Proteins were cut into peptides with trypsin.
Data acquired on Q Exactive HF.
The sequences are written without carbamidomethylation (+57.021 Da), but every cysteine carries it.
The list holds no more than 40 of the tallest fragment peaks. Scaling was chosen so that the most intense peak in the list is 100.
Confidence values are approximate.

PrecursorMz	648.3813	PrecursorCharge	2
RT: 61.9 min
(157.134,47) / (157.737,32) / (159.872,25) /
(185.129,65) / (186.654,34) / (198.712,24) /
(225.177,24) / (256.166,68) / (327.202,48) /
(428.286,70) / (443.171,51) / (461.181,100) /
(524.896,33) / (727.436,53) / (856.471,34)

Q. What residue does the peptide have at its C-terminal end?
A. Lysine (K)

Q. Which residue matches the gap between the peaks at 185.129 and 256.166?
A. The step is 71.037; alanine (A) has residue mass 71.037 and matches it.

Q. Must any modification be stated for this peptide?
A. Nope.

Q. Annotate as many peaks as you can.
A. 428.286 = y4, 727.436 = y7, 856.471 = y8, 185.129 = b2, 256.166 = b3, 327.202 = b4, 157.134 = a2

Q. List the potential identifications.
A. AIAAIEAVEPLAK, probability 99%

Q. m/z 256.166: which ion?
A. The peak at m/z 256.166 is the ion b3, which here means the first 3 residues (AIA), charge 1+.

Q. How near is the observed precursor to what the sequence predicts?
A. Against the calculated m/z of 648.3821, the error is -1.2 ppm.